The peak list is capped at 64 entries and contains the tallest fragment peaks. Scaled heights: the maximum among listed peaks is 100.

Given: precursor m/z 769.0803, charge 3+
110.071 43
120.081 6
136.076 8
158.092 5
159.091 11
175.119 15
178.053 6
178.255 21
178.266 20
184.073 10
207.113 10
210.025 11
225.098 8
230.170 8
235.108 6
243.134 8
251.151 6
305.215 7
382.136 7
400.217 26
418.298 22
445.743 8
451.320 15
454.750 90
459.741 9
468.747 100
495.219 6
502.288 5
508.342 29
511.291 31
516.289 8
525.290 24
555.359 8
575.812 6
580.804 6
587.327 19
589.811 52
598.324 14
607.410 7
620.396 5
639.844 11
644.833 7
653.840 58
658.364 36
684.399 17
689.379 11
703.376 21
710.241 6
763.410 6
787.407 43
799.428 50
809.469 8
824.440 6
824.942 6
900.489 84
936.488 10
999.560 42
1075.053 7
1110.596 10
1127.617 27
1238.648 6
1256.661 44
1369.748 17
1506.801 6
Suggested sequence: [TMTpro]-LHEDHLEQVLEAAAQAAR, probability 99%
PTMs: a TMTpro tag on the N-terminus | Chemical formula: C93[13C]7H162N28[15N]2O32 | Monoisotopic mass: 2304.2147 Da | Intensity explained: 70% | Bonds covered: 14 of 17 | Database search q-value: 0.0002 | Stretches of unproven order: A14-A17
Peak annotations: imm H (110.071); y1-NH3 (158.092); y1 (175.119); int(LE) (243.134); int(HL) (251.151); intact tag (305.215); int(HED) (382.136); b4 2+ (400.217); b1 (418.298); b5-H2O 2+ (459.741); b5 2+ (468.747); int(EDHL) (495.219); y5 (516.289); b6 2+ (525.290); b2 (555.359); b7-H2O 2+ (580.804); y6 (587.327); b7 2+ (589.811); b8-H2O 2+ (644.833); b8 2+ (653.840); y7 (658.364); b3 (684.399); b9 2+ (703.376); parent-NH3 3+ (763.410); y8 (787.407); b4 (799.428); b11 2+ (824.440); b11 2+ M+1 (824.942); y9 (900.489); b5 (936.488); y10 (999.560); y11-NH3 (1110.596); y11 (1127.617); y12-H2O (1238.648); y12 (1256.661); y13 (1369.748); y14 (1506.801)

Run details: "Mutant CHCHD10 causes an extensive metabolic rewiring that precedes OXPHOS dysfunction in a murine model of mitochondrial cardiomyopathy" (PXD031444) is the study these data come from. Sample from Mus musculus. Sample conditions: material: heart. Enzyme: trypsin. Recorded with HCD fragmentation (instrument: Orbitrap Fusion Lumos).